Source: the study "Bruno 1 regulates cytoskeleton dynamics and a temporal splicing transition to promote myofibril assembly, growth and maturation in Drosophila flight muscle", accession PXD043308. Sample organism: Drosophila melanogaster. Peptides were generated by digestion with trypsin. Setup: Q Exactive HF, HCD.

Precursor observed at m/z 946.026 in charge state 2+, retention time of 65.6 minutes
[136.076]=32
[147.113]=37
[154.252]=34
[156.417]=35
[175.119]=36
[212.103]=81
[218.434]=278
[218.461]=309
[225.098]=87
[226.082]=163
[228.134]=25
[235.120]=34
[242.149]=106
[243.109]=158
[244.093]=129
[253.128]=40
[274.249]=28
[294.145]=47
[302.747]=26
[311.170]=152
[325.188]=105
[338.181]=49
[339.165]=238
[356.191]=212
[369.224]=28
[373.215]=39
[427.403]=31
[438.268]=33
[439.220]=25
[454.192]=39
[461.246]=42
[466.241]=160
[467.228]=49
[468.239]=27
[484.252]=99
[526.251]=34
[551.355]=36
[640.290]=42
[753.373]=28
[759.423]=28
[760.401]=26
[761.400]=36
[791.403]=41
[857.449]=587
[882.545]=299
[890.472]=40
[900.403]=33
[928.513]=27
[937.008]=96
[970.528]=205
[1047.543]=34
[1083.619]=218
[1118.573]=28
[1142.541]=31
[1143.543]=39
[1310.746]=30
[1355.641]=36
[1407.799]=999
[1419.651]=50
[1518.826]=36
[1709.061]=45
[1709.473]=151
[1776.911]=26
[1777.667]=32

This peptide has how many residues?
Its length is 18 residues.

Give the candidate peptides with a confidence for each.
QNLQPNIIIPGLEGTAGR, secure

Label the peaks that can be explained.
m/z 175.119: y1
m/z 212.103: internal PN
m/z 225.098: b2-H2O
m/z 226.082: b2-NH3
m/z 228.134: internal NL
m/z 242.149: internal LQ
m/z 243.109: b2
m/z 325.188: internal PNI
m/z 338.181: b3-H2O
m/z 339.165: b3-NH3
m/z 356.191: b3
m/z 438.268: internal PNII
m/z 461.246: y5
m/z 466.241: b4-H2O
m/z 467.228: b4-NH3
m/z 484.252: b4
m/z 551.355: internal PNIII
m/z 759.423: y15-H2O++
m/z 760.401: y8
m/z 791.403: b7-NH3
m/z 857.449: y9
m/z 937.008: precursor-H2O++
m/z 970.528: y10
m/z 1083.619: y11
m/z 1310.746: y13
m/z 1407.799: y14
m/z 1518.826: y15-NH3

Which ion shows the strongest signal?
What appears at m/z 1407.799 is y14, namely the last 14 residues (PNIIIPGLEGTAGR), charge 1+.

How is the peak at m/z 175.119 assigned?
The identity of the m/z 175.119 peak is y1: the last residue (R), charge 1+.

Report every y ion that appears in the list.
y1, y5, y8, y9, y10, y11, y13 and y14.